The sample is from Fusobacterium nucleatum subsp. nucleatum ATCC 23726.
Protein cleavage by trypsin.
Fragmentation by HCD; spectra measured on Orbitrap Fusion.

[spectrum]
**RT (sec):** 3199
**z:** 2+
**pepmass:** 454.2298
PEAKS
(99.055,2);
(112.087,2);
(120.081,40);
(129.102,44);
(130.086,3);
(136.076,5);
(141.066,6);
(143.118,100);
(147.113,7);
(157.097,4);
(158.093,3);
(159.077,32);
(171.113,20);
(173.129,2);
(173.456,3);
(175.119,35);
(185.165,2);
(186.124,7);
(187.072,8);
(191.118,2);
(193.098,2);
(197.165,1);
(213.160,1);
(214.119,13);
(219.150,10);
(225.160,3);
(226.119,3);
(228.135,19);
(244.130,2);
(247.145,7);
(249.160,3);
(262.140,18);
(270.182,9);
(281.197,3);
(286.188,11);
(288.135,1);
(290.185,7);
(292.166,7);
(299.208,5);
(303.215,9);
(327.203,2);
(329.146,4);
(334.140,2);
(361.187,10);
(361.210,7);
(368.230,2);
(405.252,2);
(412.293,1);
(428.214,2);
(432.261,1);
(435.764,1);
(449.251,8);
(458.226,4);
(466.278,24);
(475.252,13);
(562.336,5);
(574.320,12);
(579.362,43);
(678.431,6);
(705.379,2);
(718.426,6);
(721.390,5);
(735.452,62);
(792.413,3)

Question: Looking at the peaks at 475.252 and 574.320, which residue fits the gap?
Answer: Measured gap 99.068 versus residue mass 99.068: a match to valine (V).

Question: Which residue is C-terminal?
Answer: Residue: lysine (K).

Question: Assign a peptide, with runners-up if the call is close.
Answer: DAFVNVDK
Probability correct: 99%

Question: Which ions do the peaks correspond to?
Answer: 120.081 is Imm-F | 129.102 is y1-H2O | 130.086 is y1-NH3 | 147.113 is y1 | 159.077 is a2 | 187.072 is b2 | 244.130 is y2-H2O | 262.140 is y2 | 329.146 is internal-NVD | 334.140 is b3 | 361.187 is internal-FVN | 361.210 is y3 | 428.214 is internal-VNVD | 458.226 is y4-NH3 | 475.252 is y4 | 574.320 is y5 | 721.390 is y6
Apparently also in the isolation window: GIGVLYKR (2+), giving 171.113 is b2 | 175.119 is y1 | 228.135 is b3 | 303.215 is y2 | 327.203 is b4 | 466.278 is y3 | 579.362 is y4 | 678.431 is y5 | 735.452 is y6